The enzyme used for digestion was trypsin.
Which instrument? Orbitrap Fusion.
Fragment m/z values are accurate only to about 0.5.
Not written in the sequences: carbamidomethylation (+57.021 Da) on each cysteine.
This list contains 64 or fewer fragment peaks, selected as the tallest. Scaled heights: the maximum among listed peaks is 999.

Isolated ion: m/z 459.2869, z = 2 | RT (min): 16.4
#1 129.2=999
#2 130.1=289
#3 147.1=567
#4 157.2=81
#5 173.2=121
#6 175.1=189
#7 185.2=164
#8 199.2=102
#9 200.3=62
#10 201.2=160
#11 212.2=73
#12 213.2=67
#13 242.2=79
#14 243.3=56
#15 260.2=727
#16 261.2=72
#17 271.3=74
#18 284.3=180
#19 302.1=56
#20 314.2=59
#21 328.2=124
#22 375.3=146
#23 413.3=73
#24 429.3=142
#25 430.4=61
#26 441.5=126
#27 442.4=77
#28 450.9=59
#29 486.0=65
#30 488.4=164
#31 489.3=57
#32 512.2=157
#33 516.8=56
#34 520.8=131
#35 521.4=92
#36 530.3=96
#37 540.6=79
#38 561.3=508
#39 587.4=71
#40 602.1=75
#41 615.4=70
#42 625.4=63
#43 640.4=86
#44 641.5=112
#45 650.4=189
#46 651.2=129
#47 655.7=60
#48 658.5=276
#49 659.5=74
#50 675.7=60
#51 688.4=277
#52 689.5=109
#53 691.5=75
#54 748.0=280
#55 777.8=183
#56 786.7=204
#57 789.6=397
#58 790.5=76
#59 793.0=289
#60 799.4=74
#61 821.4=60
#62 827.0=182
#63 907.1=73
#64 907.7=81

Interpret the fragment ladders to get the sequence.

The precursor appears at m/z 459.2869 with charge 2+; its neutral mass is 916.559 Da.

y-ion ladder, read starting at the C-terminus, from H2O plus a proton (19.018):
y1 147.1: +128.1 = K/Q
y2 260.2: +113.1 = L/I
y3 375.3: +115.1 = D
y4 488.4: +113.1 = L/I
y5 587.4: +99.0 = V
y6 688.4: +101.0 = T
y7 789.6: +101.2 = T
From the last y ion to the whole peptide (MH+): 128.0 = K/Q

The peptide assignment is KTTVLDIK, for which the calculated mass is 916.559 Da. Telling L from I or K from Q takes more than these masses.

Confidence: 99%
Ions assigned: {"129.2": "y1-H2O", "147.1": "y1", "212.2": "b2-H2O", "242.2": "y2-H2O", "260.2": "y2", "314.2": "b3-NH3", "375.3": "y3", "413.3": "b4-NH3", "488.4": "y4", "489.3": "y4 13C", "587.4": "y5", "640.4": "b6-H2O", "641.5": "b6-NH3", "658.5": "b6", "659.5": "b6 13C", "688.4": "y6", "689.5": "y6 13C", "789.6": "y7", "790.5": "y7 13C"}